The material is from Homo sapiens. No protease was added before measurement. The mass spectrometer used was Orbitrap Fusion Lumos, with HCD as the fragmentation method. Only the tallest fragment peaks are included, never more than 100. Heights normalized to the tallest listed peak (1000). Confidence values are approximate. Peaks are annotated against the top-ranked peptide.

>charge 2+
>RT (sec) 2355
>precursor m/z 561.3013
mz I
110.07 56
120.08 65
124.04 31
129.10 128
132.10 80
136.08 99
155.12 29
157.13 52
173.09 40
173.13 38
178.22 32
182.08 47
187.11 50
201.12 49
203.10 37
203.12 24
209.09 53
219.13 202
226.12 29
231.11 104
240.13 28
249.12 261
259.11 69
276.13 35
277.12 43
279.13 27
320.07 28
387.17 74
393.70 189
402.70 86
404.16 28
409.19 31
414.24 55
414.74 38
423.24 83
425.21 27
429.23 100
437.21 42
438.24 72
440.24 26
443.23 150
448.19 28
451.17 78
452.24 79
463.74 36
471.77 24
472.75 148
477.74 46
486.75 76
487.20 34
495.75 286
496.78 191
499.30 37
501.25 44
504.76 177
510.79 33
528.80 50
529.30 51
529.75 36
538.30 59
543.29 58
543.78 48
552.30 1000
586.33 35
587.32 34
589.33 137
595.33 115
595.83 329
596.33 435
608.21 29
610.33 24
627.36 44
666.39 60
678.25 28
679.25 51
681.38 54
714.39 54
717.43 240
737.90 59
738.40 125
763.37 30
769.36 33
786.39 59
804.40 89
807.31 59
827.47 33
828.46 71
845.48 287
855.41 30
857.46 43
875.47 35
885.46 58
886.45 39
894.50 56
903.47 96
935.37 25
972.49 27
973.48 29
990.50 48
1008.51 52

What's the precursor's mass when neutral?
In daltons, 1120.588, from (m/z − 1.00728) × 2.

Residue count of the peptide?
Length: 9 residues.

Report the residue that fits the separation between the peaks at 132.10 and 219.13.
The gap amounts to 87.03; the matching residue is serine (S) at residue mass 87.03.

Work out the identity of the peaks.
* 132.10 = y1 +L
* 219.13 = y2 +S
* 589.33 = y5 +RDV
* 717.43 = y6 +K
* 845.48 = y7 +Q
* 423.24 = y7++
* 496.78 = y8++ +F
* 277.12 = b2 +EF
* 804.40 = b6
* 402.70 = b6++
* 903.47 = b7 +V
* 452.24 = b7++
* 990.50 = b8 +S
* 495.75 = b8++
* 201.12 = y2-H2O
* 827.47 = y7-H2O
* 828.46 = y7-NH3
* 414.24 = y7-H2O++
* 414.74 = y7-NH3++
* 259.11 = b2-H2O
* 387.17 = b3-H2O
* 786.39 = b6-H2O
* 393.70 = b6-H2O++
* 885.46 = b7-H2O
* 886.45 = b7-NH3
* 443.23 = b7-H2O++
* 972.49 = b8-H2O
* 486.75 = b8-H2O++
* 249.12 = a2
* 875.47 = a7
* 552.30 = precursor-H2O++
* 187.11 = int(VS)
* 276.13 = int(FQ)
* 499.30 = int(KRDV)
* 120.08 = F immonium
* 973.48 = b8-H2O isotope

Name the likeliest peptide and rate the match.
EFQKRDVSL
Match confidence: 99%
Close rivals: none close

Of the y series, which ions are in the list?
y1, y2, y5, y6, y7 and y8.

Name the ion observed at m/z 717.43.
m/z 717.43, ion y6, the last 6 residues (KRDVSL), charge 1+.

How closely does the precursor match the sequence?
Against the calculated m/z of 561.3011, the error is +0.3 ppm.

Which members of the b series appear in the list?
b2, b6, b7 and b8.